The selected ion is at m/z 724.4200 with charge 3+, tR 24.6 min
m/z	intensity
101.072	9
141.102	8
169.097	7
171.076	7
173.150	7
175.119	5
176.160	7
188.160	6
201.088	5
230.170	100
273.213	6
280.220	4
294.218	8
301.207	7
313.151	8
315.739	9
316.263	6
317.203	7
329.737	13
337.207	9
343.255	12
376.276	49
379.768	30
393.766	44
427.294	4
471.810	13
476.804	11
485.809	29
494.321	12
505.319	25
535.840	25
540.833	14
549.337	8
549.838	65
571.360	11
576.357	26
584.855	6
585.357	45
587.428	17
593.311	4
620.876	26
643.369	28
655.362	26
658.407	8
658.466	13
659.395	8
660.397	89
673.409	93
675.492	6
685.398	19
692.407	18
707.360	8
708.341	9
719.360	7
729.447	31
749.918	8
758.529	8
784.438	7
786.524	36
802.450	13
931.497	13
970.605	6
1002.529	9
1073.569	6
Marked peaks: [(376.276, "y1"), (505.319, "y2"), (576.357, "y3"), (673.409, "y4"), (337.207, "y4^2+"), (802.450, "y5"), (931.497, "y6"), (1002.529, "y7"), (1073.569, "y8"), (587.428, "b1"), (294.218, "b1^2+"), (658.466, "b2"), (329.737, "b2^2+"), (786.524, "b3"), (393.766, "b3^2+"), (970.605, "b5"), (485.809, "b5^2+"), (549.838, "b6^2+"), (585.357, "b7^2+"), (620.876, "b8^2+"), (685.398, "b9^2+"), (749.918, "b10^2+"), (784.438, "y5-H2O"), (476.804, "b5-H2O^2+"), (540.833, "b6-H2O^2+"), (758.529, "a3"), (141.102, "internal PA-CO"), (169.097, "internal PA"), (201.088, "internal AE"), (313.151, "internal QPS"), (101.072, "Q immonium"), (230.170, "tag ion")]
Ranked matches:
  (+229.16)-K(+229.16)AQPSQAAEEPAEK(+229.16) (confidence 99%)
PTMs: a TMT 6/10/11-plex tag on the N-terminus, a TMT 6/10/11-plex tag on K1 and a TMT 6/10/11-plex tag on K14
Calculated mass: 2170.2202 Da
Precursor error: +8.3 ppm
Bond coverage: 12 of 13
From protein: Proteasome subunit alpha type-1 (Psma1, Q9R1P4)
Location: 243-256
Taxon: Mus musculus
Observed mass: 2170.238 Da
Order not fixed by the main ion series: P4-S5

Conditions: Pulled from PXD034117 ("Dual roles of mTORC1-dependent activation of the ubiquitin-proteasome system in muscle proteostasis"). Species sampled: Mus musculus. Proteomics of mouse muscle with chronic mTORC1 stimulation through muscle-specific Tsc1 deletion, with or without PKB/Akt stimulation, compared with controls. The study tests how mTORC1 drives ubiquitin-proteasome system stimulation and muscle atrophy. Sample conditions: material: skeletal muscle. Protease used: trypsin. Mass spectrometer: Q Exactive HF.